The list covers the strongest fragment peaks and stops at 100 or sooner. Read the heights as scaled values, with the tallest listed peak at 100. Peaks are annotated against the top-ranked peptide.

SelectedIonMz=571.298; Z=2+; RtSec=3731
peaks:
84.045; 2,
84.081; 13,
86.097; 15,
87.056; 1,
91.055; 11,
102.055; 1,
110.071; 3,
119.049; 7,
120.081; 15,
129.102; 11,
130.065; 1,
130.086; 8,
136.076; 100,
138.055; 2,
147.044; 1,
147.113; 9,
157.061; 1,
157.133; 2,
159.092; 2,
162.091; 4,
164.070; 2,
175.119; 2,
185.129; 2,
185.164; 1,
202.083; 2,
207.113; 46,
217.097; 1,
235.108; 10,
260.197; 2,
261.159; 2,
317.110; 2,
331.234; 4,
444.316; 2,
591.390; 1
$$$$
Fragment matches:
mz,ion
147.113,y1 +K
260.197,y2 +L
331.234,y3 +A
444.316,y4 +L
591.390,y5 +F
235.108,b2 +YA
129.102,y1-H2O
130.086,y1-NH3
217.097,b2-H2O
207.113,a2
157.133,LA-CO internal
185.129,LA internal
202.083,SN internal
261.159,FL internal
317.110,SND internal
84.081,imm(K-NH3)
86.097,imm(L/I)
87.056,imm(N)
120.081,imm(F)
136.076,imm(Y)
Proposed sequence: YASNDFLALK
Estimated confidence: 99%
Also possible: n/a
Monoisotopic mass: 1140.5815 Da; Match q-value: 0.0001; From protein: UDP-glucose 6-dehydrogenase (BG04_3430, A0A0B6AK39); Protein's organism: Priestia megaterium; Observed mass: 1140.581 Da

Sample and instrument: Organism: Priestia megaterium NBRC 15308 = ATCC 14581. Conditions of this sample: strain: NBRC 15308 (ATCC 14581). Proteins were subjected to digestion with trypsin. Measured on Q Exactive.